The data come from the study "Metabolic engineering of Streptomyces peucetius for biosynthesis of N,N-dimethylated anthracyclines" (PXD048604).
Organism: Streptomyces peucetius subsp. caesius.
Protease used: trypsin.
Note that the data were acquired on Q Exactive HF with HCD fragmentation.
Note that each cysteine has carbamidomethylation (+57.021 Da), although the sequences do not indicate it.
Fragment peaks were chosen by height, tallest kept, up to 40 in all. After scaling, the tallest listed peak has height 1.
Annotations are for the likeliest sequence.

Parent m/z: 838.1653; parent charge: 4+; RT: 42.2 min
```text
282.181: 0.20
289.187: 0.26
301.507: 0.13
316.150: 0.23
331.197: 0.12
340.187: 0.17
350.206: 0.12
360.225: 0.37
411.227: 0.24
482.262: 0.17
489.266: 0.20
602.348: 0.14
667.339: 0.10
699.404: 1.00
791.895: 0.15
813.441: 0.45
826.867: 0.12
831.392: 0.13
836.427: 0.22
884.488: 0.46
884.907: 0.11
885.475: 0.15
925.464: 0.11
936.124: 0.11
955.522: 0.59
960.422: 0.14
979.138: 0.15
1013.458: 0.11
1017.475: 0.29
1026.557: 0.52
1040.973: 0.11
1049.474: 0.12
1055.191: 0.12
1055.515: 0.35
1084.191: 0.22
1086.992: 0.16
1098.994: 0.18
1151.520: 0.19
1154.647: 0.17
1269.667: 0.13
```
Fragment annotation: y3 = 289.19, y4 = 360.23, y5 = 489.27, y6 = 602.35, y7 = 699.40, y7 2+ = 350.21, y8 = 813.44, y9 = 884.49, y10 = 955.52, y11 = 1026.56, y12 = 1154.65, y13 = 1269.67, y26 3+ = 936.12, y27 3+ = 979.14, y28 3+ = 1017.48, y29 3+ = 1055.19, y30 3+ = 1084.19, b18 2+ = 1040.97, b3-H2O = 282.18, int SLD = 316.15, int PLE = 340.19, int PLEAA = 482.26
Likeliest peptide: VSLDENADFRQPEHEALEDKAAANPLEAAAK
Posterior probability: 0.99
Other candidates: none
Cleavages seen: 16 of 30
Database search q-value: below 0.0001
Source protein: Succinate--CoA ligase [ADP-forming] subunit beta (sucC, A0ABY6IA98)
Location: 209-239
Protein's organism: Streptomyces peucetius
Neutral mass: 3348.632 Da
Order taken from the database: N6-E18, A29-K31